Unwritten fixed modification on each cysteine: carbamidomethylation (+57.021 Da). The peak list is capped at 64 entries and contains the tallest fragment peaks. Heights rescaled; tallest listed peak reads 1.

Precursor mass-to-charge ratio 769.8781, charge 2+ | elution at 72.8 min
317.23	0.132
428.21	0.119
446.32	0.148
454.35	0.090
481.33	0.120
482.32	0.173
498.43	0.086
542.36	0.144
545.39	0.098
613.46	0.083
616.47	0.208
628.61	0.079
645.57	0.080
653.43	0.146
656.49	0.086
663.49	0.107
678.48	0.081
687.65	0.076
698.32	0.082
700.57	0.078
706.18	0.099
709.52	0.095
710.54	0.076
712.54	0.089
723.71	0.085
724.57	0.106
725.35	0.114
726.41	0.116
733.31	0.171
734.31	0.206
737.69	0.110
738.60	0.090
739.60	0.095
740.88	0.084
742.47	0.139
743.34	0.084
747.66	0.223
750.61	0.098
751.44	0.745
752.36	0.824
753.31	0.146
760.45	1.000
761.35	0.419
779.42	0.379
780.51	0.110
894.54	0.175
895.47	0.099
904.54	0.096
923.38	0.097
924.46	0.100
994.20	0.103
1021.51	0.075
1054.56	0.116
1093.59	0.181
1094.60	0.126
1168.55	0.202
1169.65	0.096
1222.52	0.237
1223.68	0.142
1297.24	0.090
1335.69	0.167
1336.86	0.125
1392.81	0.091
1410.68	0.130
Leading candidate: KLENCN(deam)YAVELGK (prob. 85%); KIENCN(deam)YAVELGK (prob. 15%)
Calculated monoisotopic mass: 1537.7446 Da
Error: -1.9 ppm
Intensity explained: 40%
Bond coverage: 10 of 12
Identified fragments (top candidate): b6 = 760.45, y7 = 779.42, b10 = 1222.52, y6 = 616.47, y10 = 1168.55, b9 = 1093.59, y8 = 894.54, b11 = 1335.69, y4 = 446.32, b10+i = 1223.68, b6-18 = 742.47, y3 = 317.23, y12 = 1410.68, b9+i = 1094.60, b11+i = 1336.86, y9 = 1054.56, y7+i = 780.51, y8+i = 895.47, y5 = 545.39, b7 = 923.38, y10+i = 1169.65

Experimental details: Material from Homo sapiens was analysed. Sample conditions: material: carotid atherosclerotic plaque tissue; clinical group: carotid atherosclerosis; method: SDS-PAGE in-gel tryptic digest, label-free LC-MS/MS; fraction: gel band 8. The proteins underwent trypsin digestion. The fragmentation method was CID. Low-resolution MS/MS; allow 0.5 m/z on fragment masses.